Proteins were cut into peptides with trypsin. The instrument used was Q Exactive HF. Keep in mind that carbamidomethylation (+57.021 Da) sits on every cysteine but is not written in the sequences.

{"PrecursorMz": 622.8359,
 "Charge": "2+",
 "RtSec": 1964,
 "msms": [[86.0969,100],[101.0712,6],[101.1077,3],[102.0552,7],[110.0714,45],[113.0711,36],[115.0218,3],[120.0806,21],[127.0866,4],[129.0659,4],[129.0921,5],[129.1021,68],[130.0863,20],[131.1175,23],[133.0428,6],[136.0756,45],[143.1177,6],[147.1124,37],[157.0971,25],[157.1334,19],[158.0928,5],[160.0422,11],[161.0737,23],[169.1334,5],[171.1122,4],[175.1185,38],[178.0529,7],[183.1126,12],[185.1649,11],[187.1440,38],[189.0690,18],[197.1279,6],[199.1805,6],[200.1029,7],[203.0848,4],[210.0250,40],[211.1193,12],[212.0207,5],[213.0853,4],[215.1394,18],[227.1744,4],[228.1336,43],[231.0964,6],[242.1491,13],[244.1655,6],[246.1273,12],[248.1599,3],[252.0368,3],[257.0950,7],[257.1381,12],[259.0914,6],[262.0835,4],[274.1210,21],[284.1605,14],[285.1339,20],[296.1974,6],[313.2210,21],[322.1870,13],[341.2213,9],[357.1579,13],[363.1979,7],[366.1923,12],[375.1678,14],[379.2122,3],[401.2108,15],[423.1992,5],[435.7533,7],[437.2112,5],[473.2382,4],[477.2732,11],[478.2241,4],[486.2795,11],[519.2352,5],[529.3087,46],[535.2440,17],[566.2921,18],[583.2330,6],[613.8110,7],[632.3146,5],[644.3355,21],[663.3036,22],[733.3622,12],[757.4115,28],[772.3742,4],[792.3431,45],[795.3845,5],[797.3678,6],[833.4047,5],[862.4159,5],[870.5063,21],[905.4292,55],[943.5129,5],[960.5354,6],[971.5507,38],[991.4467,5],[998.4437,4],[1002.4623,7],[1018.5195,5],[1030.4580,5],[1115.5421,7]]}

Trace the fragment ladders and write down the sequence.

Neutral precursor mass: 1243.657 Da, from m/z 622.8359 at charge 2+.

y ladder, read from the C-terminal end, beginning with water plus a proton (19.018):
y1 175.1185: +156.1007 = R
y3 401.2108: +226.0923 = maybe E + P; order not shown
y4 529.3087: +128.0979 = K
y5 644.3355: +115.0268 = D
y6 757.4115: +113.0760 = L/I
y7 870.5063: +113.0948 = L/I
y8 971.5507: +101.0444 = T
Subtract the last y ion from the whole peptide (MH+): 273.11 = maybe C(+57.02) + L/I, or S + W; order not shown

b ladder, read from the N-terminal end, beginning with a proton (1.007):
b2 274.1210: +273.1137 = maybe C(+57.02) + L/I, or S + W; order not shown
b3 375.1678: +101.0468 = T

Putting the steps together: [273.1137 Da]TLLDK[226.0923 Da]R. This is not a full sequence. L stands for leucine or isoleucine, which have the same mass.

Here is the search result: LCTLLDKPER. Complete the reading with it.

LC[+57.0215] accounts for the 273.1137 gap (calc. 273.115).
PE accounts for the 226.0923 gap (calc. 226.095).
Peptide mass: 1243.659 Da (calculated).

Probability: 98%
Identified fragments: 86.0969: immonium L/I, 101.1077: immonium K, 102.0552: immonium E, 133.0428: immonium C(cam), 158.0928: y1-NH3, 175.1185: y1, 246.1273: a2, 274.1210: b2, 357.1579: b3-H2O, 375.1678: b3, 379.2122: y6++, 401.2108: y3, 435.7533: y7++, 477.2732: y8-H2O++, 486.2795: y8++, 529.3087: y4, 566.2921: y9++, 644.3355: y5, 757.4115: y6, 870.5063: y7, 971.5507: y8